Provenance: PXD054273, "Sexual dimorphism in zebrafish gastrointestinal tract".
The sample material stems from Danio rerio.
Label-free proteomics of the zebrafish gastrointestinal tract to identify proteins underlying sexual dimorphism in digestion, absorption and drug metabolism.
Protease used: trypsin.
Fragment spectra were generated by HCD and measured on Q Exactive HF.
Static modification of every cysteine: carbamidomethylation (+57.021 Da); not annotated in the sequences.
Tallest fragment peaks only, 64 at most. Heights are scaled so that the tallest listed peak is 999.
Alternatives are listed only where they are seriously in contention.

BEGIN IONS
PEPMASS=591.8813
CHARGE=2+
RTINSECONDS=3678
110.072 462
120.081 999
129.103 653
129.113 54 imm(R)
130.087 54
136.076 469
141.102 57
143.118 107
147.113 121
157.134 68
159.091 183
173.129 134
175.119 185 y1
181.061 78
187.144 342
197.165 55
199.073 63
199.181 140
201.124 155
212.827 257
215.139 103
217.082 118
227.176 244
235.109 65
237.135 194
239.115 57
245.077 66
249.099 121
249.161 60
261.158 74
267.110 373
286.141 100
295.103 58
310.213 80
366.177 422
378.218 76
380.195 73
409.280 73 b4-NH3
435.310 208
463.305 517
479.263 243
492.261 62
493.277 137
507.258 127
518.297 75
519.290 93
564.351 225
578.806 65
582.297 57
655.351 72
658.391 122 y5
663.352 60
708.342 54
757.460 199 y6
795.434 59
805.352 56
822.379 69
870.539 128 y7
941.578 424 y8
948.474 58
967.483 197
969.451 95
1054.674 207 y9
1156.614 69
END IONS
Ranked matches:
1. KLAIVEILQR, probability 0.90
Modifications: none; Molecular formula: C54H99N15O14; Theoretical neutral mass: 1181.7496 Da; Error: -1.3 ppm; Bonds covered: 6 of 9; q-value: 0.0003; Precursor neutral mass: 1181.748 Da